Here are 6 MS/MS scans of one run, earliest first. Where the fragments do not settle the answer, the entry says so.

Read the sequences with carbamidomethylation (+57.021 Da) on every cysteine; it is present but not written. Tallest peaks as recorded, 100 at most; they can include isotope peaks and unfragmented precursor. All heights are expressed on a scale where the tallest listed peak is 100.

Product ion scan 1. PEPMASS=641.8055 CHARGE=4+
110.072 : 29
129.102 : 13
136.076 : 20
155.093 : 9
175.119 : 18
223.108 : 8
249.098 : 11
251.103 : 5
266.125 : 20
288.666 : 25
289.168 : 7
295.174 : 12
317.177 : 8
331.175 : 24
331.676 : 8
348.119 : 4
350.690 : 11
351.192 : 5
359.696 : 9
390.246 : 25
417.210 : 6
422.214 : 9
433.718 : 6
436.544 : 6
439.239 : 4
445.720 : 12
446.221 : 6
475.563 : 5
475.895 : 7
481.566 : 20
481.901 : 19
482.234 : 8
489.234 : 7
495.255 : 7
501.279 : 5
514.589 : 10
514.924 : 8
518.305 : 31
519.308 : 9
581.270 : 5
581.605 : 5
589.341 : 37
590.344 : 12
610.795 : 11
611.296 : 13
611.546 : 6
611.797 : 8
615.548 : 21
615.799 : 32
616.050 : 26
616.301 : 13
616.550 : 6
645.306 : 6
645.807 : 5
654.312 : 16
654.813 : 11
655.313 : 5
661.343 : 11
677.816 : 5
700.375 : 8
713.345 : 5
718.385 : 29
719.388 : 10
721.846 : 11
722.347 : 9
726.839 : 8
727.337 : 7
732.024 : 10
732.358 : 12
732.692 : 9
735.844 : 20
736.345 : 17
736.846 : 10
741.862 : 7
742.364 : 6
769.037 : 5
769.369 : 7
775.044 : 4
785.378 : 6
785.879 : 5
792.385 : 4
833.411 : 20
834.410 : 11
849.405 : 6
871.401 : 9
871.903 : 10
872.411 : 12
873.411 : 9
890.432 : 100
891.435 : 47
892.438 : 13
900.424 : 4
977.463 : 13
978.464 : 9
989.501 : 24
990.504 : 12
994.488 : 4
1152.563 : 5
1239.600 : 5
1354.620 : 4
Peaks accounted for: no ion series assigned
Top candidate: unknown

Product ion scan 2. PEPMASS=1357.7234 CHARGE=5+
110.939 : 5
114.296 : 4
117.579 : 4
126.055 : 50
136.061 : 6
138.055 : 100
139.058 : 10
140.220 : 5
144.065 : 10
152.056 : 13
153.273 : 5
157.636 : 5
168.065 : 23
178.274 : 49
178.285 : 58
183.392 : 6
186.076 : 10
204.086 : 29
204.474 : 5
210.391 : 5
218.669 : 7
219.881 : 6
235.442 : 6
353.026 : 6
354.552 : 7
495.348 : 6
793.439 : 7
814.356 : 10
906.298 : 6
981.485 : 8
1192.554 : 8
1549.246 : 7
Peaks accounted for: no ion series assigned
Top candidate: unidentified

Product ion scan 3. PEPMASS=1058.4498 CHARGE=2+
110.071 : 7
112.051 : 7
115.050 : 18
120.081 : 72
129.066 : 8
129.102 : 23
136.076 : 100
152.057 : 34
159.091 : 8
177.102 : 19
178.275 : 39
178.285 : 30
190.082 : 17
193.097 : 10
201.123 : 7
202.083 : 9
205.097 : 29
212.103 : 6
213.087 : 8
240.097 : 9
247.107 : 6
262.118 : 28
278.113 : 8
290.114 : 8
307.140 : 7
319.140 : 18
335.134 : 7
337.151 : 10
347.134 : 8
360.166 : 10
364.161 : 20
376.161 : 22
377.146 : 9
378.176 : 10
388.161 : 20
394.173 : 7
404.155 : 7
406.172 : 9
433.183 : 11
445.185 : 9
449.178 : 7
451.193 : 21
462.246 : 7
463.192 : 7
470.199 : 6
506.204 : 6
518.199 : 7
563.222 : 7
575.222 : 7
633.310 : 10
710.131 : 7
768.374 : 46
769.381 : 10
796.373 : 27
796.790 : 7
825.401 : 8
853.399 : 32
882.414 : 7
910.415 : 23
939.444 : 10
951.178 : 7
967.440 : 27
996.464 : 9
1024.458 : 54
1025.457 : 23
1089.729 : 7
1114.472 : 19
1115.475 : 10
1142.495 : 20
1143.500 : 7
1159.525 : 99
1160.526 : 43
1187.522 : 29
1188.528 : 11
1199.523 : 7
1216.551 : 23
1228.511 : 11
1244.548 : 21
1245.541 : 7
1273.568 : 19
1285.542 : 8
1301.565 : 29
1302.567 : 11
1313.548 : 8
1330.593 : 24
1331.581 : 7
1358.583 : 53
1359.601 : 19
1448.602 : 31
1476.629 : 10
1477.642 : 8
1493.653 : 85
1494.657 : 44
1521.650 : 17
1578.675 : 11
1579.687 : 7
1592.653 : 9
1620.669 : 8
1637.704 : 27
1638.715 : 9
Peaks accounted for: no ion series assigned
Top candidate: no confident match

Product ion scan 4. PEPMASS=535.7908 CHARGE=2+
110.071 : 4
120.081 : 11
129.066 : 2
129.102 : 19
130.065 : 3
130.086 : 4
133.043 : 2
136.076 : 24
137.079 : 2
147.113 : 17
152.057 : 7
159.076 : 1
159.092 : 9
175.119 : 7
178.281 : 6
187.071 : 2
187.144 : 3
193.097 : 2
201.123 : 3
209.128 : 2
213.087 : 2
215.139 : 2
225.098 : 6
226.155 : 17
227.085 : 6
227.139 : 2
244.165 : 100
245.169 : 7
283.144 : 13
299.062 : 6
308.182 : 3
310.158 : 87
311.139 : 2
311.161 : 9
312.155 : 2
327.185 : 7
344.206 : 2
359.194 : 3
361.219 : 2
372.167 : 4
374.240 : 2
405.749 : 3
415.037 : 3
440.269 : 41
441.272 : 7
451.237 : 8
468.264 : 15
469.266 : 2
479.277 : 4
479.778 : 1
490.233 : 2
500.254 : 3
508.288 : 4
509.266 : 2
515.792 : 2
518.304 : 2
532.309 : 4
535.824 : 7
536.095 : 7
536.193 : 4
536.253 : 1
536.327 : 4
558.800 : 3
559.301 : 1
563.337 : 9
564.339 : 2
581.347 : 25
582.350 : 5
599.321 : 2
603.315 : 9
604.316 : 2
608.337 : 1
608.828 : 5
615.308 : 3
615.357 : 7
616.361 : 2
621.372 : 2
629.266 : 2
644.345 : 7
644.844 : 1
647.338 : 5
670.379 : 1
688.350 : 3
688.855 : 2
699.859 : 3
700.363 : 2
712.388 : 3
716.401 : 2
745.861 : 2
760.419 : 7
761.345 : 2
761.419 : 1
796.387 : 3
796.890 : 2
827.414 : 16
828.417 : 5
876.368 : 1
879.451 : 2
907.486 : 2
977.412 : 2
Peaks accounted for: no ion series assigned
Top candidate: unknown
Part of the spectrum fits: YFIDSANLK, charge 2, m/z 535.78; its peaks: y(1) 147.113, b(2) 311.139, y(3) 374.240, y(5) 532.309, y(6) 647.338, y(7) 760.419, y(8) 907.486

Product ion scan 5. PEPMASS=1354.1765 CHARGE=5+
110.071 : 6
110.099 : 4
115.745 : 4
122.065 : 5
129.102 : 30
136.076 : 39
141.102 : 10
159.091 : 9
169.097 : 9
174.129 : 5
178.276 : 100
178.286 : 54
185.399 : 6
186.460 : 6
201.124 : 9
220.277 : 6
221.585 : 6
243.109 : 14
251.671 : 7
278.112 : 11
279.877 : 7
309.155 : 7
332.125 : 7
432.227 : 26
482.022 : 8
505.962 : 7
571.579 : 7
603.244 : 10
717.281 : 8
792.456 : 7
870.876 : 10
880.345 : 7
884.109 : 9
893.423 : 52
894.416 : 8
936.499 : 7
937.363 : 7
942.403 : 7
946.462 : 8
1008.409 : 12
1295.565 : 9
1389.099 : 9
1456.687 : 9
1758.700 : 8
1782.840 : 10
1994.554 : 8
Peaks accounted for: no ion series assigned
Top candidate: no peptide assigned

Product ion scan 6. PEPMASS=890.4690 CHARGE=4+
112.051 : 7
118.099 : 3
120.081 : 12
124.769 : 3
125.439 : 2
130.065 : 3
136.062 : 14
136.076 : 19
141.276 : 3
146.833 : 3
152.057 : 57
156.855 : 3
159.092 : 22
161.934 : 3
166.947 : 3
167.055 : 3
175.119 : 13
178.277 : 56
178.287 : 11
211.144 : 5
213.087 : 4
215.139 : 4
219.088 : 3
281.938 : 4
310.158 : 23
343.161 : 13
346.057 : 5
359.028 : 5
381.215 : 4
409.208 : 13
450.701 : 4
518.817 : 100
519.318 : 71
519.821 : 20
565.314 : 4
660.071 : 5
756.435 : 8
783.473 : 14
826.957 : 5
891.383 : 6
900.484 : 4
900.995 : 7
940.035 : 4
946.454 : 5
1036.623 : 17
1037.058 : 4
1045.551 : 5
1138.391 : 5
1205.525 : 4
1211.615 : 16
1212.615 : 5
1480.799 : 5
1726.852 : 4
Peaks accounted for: no ion series assigned
Top candidate: unknown

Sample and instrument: Source organism: Mus musculus. Nuclei isolated, lysed in urea, trypsin digested, biotinylated peptides enriched with anti-biotin antibody (BioSITe), C18 desalted; nanoLC-MS/MS on Orbitrap Fusion Lumos, 95 min gradient, HCD. The peptides come from proteins digested with trypsin. Fragmented using HCD.